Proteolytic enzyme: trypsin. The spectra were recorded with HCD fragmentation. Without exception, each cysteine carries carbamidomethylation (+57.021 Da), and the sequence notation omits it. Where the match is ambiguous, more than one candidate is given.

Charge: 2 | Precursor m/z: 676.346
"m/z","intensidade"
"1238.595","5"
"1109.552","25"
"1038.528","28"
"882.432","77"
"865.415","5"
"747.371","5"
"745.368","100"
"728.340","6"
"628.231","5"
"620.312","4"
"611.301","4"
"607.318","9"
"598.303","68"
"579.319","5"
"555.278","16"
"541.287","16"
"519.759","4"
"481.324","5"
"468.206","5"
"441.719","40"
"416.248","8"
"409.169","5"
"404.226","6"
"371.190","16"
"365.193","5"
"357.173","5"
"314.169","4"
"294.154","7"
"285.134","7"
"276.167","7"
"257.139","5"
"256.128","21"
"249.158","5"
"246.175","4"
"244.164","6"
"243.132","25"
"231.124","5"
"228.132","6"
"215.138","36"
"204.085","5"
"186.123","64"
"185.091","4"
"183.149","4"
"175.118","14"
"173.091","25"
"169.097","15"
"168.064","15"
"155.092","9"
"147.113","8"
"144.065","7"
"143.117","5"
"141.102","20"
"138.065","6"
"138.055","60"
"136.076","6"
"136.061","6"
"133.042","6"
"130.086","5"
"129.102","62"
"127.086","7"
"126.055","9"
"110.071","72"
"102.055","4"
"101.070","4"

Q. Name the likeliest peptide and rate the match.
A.
1) LEAGVHFGHQTR (confidence 0.99)

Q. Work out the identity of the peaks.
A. {"745.37": "y6", "882.43": "y7", "110.07": "imm H", "598.30": "y5", "441.72": "y7++", "215.14": "a2", "1038.53": "y9", "1109.55": "y10", "243.13": "b2", "541.29": "y4", "371.19": "b4", "555.28": "y10++", "175.12": "y1", "607.32": "b6", "285.13": "internal HF", "294.15": "internal GVH", "276.17": "y2", "404.23": "y3", "728.34": "y6-NH3", "228.13": "internal AGV", "257.14": "internal HF-CO", "579.32": "a6", "357.17": "internal EAGV", "1238.60": "y11", "365.19": "internal AGVH", "314.17": "b3", "102.06": "imm E", "519.76": "y9++", "101.07": "imm Q"}

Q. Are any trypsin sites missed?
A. No, none.

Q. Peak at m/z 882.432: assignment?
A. The ion y7 accounts for m/z 882.432: the last 7 residues (HFGHQTR), charge 1+.

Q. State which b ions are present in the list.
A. b2, b3, b4 and b6.

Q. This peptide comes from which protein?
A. Small ribosomal subunit protein uS2 (rpsB, P21464), residues 10 to 21.